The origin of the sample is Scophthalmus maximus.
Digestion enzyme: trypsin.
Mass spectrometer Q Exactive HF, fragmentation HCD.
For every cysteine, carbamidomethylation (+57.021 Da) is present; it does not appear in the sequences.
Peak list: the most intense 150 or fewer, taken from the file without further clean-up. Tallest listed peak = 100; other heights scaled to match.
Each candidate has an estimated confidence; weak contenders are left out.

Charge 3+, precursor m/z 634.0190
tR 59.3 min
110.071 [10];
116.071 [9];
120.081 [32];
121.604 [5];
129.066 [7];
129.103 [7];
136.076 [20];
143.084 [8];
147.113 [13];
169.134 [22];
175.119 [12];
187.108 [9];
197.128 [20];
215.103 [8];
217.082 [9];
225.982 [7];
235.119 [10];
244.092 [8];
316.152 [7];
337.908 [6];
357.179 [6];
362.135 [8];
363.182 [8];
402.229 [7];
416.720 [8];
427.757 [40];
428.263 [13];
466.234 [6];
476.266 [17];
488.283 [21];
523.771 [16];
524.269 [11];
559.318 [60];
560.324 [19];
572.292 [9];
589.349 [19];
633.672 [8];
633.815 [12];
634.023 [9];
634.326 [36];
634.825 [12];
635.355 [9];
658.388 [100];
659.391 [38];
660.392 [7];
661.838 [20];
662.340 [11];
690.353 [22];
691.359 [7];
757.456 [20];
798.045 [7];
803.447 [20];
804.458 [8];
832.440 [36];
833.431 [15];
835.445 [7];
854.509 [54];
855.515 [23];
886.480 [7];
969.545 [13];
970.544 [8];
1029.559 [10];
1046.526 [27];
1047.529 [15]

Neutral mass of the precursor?
Neutral mass: 1899.035 Da; formula: (m/z − 1.00728) × 3.

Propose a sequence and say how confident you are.
- VDPHQLLQDPVVAEIAR 90%

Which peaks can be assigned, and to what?
110.071 is H immonium, 169.134 is internal PV-CO, 175.119 is y1, 187.108 is a2, 197.128 is internal PV, 215.103 is b2, 235.119 is internal PH, 244.092 is internal QD, 357.179 is internal LQD, 402.229 is b7(2+), 427.757 is y8(2+), 476.266 is y9-H2O(2+), 488.283 is y4, 523.771 is b9(2+), 524.269 is b9(2+) iso1, 559.318 is y5, 560.324 is y5 iso1, 572.292 is b10(2+), 589.349 is internal PHQLL, 658.388 is y6, 659.391 is y6 iso1, 660.392 is y6 iso2, 690.353 is b6, 691.359 is b6 iso1, 757.456 is y7, 803.447 is b7, 854.509 is y8, 855.515 is y8 iso1, 969.545 is y9, 970.544 is y9 iso1, 1046.526 is b9, 1047.529 is b9 iso1

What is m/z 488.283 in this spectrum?
m/z 488.283 = y4; the last 4 residues (EIAR), charge 1+.